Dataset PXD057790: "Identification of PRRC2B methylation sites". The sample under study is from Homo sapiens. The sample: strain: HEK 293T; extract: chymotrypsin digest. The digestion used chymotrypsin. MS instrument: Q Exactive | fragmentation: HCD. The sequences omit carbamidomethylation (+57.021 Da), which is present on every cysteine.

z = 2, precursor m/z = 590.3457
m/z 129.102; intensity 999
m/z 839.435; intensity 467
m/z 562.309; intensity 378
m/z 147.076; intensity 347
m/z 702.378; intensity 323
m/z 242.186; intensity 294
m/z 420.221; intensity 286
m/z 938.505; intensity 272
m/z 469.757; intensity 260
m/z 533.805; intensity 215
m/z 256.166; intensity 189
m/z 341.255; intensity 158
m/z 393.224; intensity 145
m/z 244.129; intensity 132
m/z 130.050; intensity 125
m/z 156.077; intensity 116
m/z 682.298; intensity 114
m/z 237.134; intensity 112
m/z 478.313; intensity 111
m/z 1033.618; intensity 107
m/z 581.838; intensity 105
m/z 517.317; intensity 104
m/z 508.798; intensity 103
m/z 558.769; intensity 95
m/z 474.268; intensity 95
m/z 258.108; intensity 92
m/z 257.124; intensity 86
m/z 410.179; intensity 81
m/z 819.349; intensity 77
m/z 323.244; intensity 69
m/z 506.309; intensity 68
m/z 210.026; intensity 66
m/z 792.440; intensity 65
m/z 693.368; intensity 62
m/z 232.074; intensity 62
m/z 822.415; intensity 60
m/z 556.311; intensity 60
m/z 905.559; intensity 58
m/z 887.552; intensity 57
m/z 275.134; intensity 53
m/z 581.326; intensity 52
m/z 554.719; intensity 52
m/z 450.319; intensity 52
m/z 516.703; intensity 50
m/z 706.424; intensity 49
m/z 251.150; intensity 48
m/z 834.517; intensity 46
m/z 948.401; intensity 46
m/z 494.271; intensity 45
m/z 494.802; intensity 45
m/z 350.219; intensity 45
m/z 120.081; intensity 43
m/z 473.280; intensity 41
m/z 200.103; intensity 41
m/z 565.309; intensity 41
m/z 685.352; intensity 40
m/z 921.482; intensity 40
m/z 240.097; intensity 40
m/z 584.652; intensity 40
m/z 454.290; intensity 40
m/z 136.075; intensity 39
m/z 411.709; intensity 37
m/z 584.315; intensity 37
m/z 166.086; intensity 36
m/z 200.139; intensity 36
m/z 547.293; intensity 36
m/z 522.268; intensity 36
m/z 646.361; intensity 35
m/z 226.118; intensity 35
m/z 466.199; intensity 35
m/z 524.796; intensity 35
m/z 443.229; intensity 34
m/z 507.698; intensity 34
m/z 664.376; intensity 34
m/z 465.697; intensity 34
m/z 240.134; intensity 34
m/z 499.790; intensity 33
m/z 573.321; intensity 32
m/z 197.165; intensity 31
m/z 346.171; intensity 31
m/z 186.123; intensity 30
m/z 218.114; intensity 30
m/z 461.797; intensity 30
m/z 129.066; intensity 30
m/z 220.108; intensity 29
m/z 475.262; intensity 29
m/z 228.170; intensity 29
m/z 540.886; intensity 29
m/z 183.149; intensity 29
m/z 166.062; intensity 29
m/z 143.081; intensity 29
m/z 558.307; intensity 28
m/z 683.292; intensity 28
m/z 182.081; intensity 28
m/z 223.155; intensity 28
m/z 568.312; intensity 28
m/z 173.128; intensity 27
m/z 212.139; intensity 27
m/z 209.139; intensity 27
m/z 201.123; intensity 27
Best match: IKVHLDKAQQ
Est. probability: 99%
PTMs: none
Precursor error: -0.3 ppm
Bond coverage: 8 of 9
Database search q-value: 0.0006
Protein: Small ribosomal subunit protein eS7 (RPS7, P62081)
Protein's organism: Homo sapiens
Neutral mass: 1178.677 Da
Peaks accounted for: 129.07 = y1-H2O; 130.05 = y1-NH3; 147.08 = y1; 200.10 = internal AQ; 200.14 = internal KA; 209.14 = internal VH-CO; 223.16 = internal HL-CO; 228.17 = internal KV; 237.13 = internal VH; 242.19 = b2; 244.13 = internal DK; 251.15 = internal HL; 257.12 = y2-H2O; 258.11 = y2-NH3; 275.13 = y2; 323.24 = b3-H2O; 341.26 = b3; 346.17 = y3; 350.22 = internal VHL; 411.71 = y7-NH3++; 420.22 = y7++; 450.32 = a4; 469.76 = y8++; 474.27 = y4; 478.31 = b4; 494.27 = internal HLDK; 508.80 = b9-NH3++; 517.32 = b9++; 524.80 = y9-H2O++; 533.81 = y9++; 581.84 = precursor-NH3++; 685.35 = y6-NH3; 702.38 = y6; 706.42 = b6; 822.42 = y7-NH3; 834.52 = b7; 839.44 = y7; 887.55 = b8-H2O; 905.56 = b8; 921.48 = y8-NH3; 938.51 = y8; 1033.62 = b9